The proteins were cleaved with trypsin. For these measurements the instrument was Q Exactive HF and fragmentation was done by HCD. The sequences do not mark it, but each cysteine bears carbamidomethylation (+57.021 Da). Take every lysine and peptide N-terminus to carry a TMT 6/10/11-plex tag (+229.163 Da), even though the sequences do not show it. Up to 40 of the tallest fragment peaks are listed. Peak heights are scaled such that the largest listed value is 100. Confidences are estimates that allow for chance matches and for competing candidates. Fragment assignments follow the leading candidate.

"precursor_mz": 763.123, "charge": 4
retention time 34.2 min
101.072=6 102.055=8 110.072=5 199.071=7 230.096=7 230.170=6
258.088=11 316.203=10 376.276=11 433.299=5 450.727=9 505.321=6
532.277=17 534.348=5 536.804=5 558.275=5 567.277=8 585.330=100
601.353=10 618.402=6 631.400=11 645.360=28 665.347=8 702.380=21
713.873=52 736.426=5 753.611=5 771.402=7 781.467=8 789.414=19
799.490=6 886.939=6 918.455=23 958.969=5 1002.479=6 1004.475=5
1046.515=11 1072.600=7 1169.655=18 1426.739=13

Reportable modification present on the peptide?
Nope.

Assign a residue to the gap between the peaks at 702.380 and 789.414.
The spacing comes out at 87.034. That corresponds to serine (S), residue mass 87.032.

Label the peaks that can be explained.
585.33: y8 2+; 713.87: y10 2+; 645.36: b4; 918.46: b7; 702.38: b5; 789.41: b6; 1169.66: y8; 532.28: b3; 1426.74: y10; 376.28: y1; 1046.52: b8; 102.06: imm E; 781.47: y4; 665.35: y9 2+; 771.40: b6-H2O; 1072.60: y7; 618.40: y3; 1002.48: y16 2+; 886.94: y13 2+; 101.07: imm Q; 230.17: cleaved tag; 505.32: y2; 958.97: y15 2+; 110.07: imm H; 536.80: y7 2+

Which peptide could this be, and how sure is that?
ACALGSEQSGSSCVPCPPGHYIEK
Est. probability: 99%

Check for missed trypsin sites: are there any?
Zero.